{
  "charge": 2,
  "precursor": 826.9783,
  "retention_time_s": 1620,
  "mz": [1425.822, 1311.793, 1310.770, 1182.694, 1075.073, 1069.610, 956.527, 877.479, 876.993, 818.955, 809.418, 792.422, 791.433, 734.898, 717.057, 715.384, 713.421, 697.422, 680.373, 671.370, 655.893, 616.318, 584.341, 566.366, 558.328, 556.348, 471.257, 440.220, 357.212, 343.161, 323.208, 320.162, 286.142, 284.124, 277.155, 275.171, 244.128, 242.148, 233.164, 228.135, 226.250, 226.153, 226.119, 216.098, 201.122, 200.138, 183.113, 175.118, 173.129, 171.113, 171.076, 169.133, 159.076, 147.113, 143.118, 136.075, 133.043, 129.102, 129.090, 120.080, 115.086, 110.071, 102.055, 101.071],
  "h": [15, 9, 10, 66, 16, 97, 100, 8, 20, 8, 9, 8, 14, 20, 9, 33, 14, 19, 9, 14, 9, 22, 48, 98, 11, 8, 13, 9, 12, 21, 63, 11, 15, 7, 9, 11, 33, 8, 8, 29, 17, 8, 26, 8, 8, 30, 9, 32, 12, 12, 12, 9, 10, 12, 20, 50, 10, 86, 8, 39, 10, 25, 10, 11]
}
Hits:
* NLDKLIQLVNAQQR: 99%
Formula: C71H125N23O22 | Calculated monoisotopic mass: 1651.9370 Da | Error: +3.1 ppm | Bond coverage: 8 of 13 | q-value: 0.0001 | Order not fixed by the main ion series: N1-L2, Q7-L8, N10-Q13
Fragment matches: 101.071 (imm. Q); 175.118 (y1); 200.138 (a2); 228.135 (b2); 343.161 (b3); 357.212 (int(LDK)); 471.257 (b4); 556.348 (a5); 584.341 (b5); 616.318 (y5); 655.893 (y11^2); 697.422 (b6); 713.421 (y12^2); 715.384 (y6); 956.527 (y8); 1069.610 (y9); 1182.694 (y10); 1310.770 (y11); 1425.822 (y12)

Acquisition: Digestion was done with trypsin. Mass spectrometer used: Orbitrap Exploris 480.